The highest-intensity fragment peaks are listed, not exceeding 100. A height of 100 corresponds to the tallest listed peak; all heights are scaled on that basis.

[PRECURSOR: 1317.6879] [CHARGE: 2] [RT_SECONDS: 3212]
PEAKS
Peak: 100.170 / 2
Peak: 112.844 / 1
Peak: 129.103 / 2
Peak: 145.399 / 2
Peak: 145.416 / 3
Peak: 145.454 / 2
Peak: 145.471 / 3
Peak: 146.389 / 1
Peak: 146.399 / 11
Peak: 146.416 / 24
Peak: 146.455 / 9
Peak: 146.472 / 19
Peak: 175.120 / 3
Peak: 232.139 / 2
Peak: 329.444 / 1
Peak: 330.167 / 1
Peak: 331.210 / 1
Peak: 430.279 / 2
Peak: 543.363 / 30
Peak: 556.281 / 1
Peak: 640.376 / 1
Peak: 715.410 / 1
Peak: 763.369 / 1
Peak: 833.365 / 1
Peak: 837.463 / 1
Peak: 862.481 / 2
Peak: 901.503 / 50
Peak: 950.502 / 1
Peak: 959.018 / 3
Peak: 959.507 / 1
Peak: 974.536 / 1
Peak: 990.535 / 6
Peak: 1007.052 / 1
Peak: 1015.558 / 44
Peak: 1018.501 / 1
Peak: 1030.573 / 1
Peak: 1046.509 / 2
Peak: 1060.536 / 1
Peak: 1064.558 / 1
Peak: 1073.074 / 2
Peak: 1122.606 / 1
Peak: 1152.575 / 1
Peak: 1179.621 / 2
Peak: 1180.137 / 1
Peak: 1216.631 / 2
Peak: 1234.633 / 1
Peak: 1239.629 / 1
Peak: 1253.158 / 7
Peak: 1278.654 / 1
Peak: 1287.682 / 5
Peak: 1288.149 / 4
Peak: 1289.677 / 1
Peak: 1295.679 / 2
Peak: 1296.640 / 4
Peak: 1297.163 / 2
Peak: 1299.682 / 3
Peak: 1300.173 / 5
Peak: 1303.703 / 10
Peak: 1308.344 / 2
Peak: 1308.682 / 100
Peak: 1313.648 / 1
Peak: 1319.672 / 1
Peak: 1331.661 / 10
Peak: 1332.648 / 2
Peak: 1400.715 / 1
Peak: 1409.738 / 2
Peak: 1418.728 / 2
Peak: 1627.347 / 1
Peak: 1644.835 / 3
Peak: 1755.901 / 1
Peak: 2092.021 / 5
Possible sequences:
1. EFNVDLDKVRDALEQFGDIVVGR	0.99
Monoisotopic mass: 2633.3449 Da | Precursor error: +6.2 ppm | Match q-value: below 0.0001 | From protein: NYN domain-containing protein (MMP1050, Q6LYE1) | Residues: 36-58 | Observed mass: 2633.361 Da
Peak identities:
175.12 y1 +R
232.14 y2 +G
331.21 y3 +V
430.28 y4 +V
543.36 y5 +I
715.41 y7 +GD
862.48 y8 +F
990.54 y9 +Q
1303.70 y12 +ALE
1418.73 y13 +D
837.46 y15^2 +VR
901.50 y16^2 +K
959.02 y17^2 +D
1015.56 y18^2 +L
1073.07 y19^2 +D
1122.61 y20^2 +V
1179.62 y21^2 +N
1253.16 y22^2 +F
833.37 b7
1060.54 b9 +KV
1216.63 b10 +R
1331.66 b11 +D
1644.84 b14 +ALE
2092.02 b18
1046.51 b18^2
1152.58 b20^2 +IV
640.38 y6-H2O
1400.72 y13-H2O
950.50 y17-NH3^2
1007.05 y18-NH3^2
1064.56 y19-NH3^2
1313.65 b11-H2O
1308.68 p-H2O^2

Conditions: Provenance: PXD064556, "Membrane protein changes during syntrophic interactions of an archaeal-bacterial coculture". Species in the dataset: Nitratidesulfovibrio vulgaris str. Hildenborough and Methanococcus maripaludis S2. Sample conditions: treatment: monoculture; material: whole cells; medium: CCMA medium, anaerobic, 37 °C; time: stationary phase. Peptides were produced with trypsin as the protease. Instrument used: Orbitrap Exploris 480. Fragmentation used: HCD.